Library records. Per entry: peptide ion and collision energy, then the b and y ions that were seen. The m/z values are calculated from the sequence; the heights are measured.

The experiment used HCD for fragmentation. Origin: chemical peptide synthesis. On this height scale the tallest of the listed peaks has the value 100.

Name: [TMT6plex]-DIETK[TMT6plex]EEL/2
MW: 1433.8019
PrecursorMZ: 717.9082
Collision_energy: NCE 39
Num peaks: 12
132.102 1 y1
345.197 100 b1
458.281 21 b2
523.318 8 b5²⁺
587.324 34 b3
587.840 13 b6²⁺
652.361 12 b7²⁺
688.371 11 b4
747.445 7 y4
848.493 9 y5
977.535 7 y6
1090.619 7 y7

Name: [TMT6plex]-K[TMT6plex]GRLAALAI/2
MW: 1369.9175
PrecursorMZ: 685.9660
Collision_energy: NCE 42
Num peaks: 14
132.102 23 y1
203.139 33 y2
457.321 13 b4²⁺
492.840 50 b5²⁺
528.358 93 b6²⁺
584.900 100 b7²⁺
587.428 17 b1
620.419 53 b8²⁺
644.450 10 b2
727.482 7 y7
784.504 23 y8
800.551 7 b3
984.672 7 b5
1055.709 10 b6

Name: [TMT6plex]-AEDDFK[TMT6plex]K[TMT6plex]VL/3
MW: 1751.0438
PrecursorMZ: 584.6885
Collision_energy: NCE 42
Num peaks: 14
231.170 14 y2
301.207 31 b1
430.250 28 b2
473.347 4 y4²⁺
545.277 64 b3
546.881 71 y5²⁺
582.819 17 b6²⁺
588.428 29 y3
604.394 36 y6²⁺
660.304 100 b4
661.908 13 y7²⁺
726.429 13 y8²⁺
761.448 3 b7²⁺
807.372 10 b5

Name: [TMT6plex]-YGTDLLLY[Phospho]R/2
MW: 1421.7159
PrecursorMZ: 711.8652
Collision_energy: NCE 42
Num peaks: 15
175.119 66 y1
393.234 17 b1
418.149 14 y2
450.255 10 b2
531.233 10 y3
551.303 7 b3
644.317 11 y4
666.330 100 b4
757.401 54 y5
779.414 48 b5
872.428 5 y6
892.498 26 b6
973.475 3 y7
1005.582 5 b7
1030.497 12 y8

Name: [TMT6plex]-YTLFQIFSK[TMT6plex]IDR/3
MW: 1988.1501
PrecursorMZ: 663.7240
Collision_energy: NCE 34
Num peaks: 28
175.119 100 y1
290.146 5 y2
380.748 2 y4²⁺
393.234 20 b1
403.230 5 y3
424.264 6 y5²⁺
494.281 18 b2
497.798 8 y6²⁺
554.340 6 y7²⁺
607.365 45 b3
618.369 6 y8²⁺
691.903 10 y9²⁺
748.445 7 y10²⁺
754.434 27 b4
760.488 2 y4
793.971 7 b9²⁺
798.969 19 y11²⁺
847.520 9 y5
850.513 3 b10²⁺
882.492 28 b5
908.026 53 b11²⁺
994.588 14 y6
995.576 15 b6
1107.672 7 y7
1142.645 2 b7
1229.677 1 b8
1235.731 4 y8
1382.799 4 y9

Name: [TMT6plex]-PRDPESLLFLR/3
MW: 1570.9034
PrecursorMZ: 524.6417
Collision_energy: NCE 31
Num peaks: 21
175.119 15 y1
242.166 4 b2²⁺
288.203 2 y2
299.679 100 b3²⁺
412.727 10 b5²⁺
435.271 7 y3
456.243 4 b6²⁺
487.787 2 y8²⁺
512.785 8 b7²⁺
548.355 10 y4
569.327 16 b8²⁺
598.351 1 b3
642.861 16 b9²⁺
661.440 4 y5
699.403 6 b10²⁺
748.472 11 y6
877.514 1 y7
974.567 35 y8
1024.562 2 b7
1137.646 2 b8
1284.715 1 b9

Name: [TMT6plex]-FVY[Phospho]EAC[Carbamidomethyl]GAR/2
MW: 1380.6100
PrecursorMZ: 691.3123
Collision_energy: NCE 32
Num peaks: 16
175.119 100 y1
246.156 17 y2
303.178 38 y3
377.239 81 b1
463.208 26 y4
476.307 39 b2
534.245 55 y5
663.288 13 y6
719.337 20 b3
848.379 49 b4
906.318 22 y7
919.416 35 b5
1005.386 39 y8
1079.447 17 b6
1136.469 16 b7
1207.506 27 b8

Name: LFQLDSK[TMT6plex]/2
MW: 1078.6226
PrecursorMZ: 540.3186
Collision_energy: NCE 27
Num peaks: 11
261.160 24 b2
376.276 30 y1
389.218 55 b3
410.242 30 y5²⁺
463.308 48 y2
483.777 11 y6²⁺
502.302 9 b4
578.335 100 y3
617.329 4 b5
691.419 78 y4
819.477 23 y5

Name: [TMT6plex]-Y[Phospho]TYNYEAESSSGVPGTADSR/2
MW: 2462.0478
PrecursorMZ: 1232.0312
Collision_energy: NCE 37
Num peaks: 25
175.119 13 y1
262.151 100 y2
377.178 5 y3
448.215 4 y4
473.200 24 b1
549.263 4 y5
574.248 14 b2
606.284 4 y6
703.337 62 y7
737.311 9 b3
802.405 3 y8
851.354 29 b4
859.427 10 y9
946.459 7 y10
1014.417 12 b5
1033.491 9 y11
1120.523 13 y12
1143.460 19 b6
1214.497 14 b7
1249.566 5 y13
1320.603 15 y14
1343.539 10 b8
1449.645 8 y15
1612.708 6 y16
1760.725 3 b13

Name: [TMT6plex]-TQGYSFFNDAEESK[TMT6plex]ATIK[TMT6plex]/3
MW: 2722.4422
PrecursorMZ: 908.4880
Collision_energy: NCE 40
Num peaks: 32
331.218 45 b1
376.276 100 y1
459.276 39 b2
489.360 30 y2
509.855 7 y5²⁺
516.298 40 b3
553.371 16 y6²⁺
590.407 32 y3
617.892 14 y7²⁺
661.445 34 y4
679.361 40 b4
682.414 5 y8²⁺
717.932 26 y9²⁺
766.393 45 b5
775.445 6 y10²⁺
832.467 6 y11²⁺
906.001 4 y12²⁺
913.462 30 b6
1018.703 5 y5
1032.010 4 b14²⁺
1060.530 14 b7
1067.528 5 b15²⁺
1105.734 10 y6
1174.573 10 b8
1234.777 5 y7
1289.600 29 b9
1360.637 6 b10
1363.820 4 y8
1434.857 5 y9
1489.680 5 b11
1663.927 3 y11
1705.754 4 b13

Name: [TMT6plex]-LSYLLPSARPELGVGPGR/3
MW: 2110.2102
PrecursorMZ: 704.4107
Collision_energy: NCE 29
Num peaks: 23
175.119 22 y1
329.193 9 y3
343.254 68 b1
386.215 10 y4
430.286 10 b2
441.246 9 y9²⁺
554.815 10 y11²⁺
593.350 26 b3
615.874 48 b9²⁺
646.857 23 y13²⁺
655.389 36 y7
703.399 13 y14²⁺
706.434 59 b4
728.922 29 b11²⁺
759.941 14 y15²⁺
813.974 13 b13²⁺
819.518 74 b5
841.473 27 y16²⁺
863.509 43 b14²⁺
881.484 100 y9
884.989 79 y17²⁺
892.019 46 b15²⁺
969.057 31 b17²⁺

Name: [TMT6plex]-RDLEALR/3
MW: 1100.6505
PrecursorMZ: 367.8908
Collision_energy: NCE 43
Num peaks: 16
175.119 100 y1
180.124 1 y3²⁺
193.639 32 b1²⁺
244.645 4 y4²⁺
251.153 60 b2²⁺
288.203 17 y2
307.695 9 b3²⁺
359.240 35 y3
372.216 43 b4²⁺
386.271 2 b1
407.735 6 b5²⁺
488.283 15 y4
501.298 2 b2
601.367 6 y5
716.394 6 y6
743.425 5 b4

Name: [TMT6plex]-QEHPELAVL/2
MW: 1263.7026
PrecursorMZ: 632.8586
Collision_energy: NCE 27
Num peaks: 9
231.170 2 y2
425.716 15 b5²⁺
482.258 32 b6²⁺
517.777 100 b7²⁺
567.311 43 b8²⁺
624.330 14 b3
641.387 3 y6
850.426 2 b5
1034.547 1 b7

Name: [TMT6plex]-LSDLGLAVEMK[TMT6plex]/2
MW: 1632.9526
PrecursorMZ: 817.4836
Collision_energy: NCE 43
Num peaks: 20
343.254 33 b1
376.276 34 y1
430.286 14 b2
507.316 32 y2
545.313 100 b3
636.359 23 y3
658.397 16 b4
715.419 47 b5
735.427 12 y4
806.464 13 y5
828.503 28 b6
899.540 26 b7
919.548 3 y6
976.570 8 y7
998.608 8 b8
1089.654 6 y8
1127.651 8 b9
1204.681 1 y9
1258.691 2 b10
1291.713 3 y10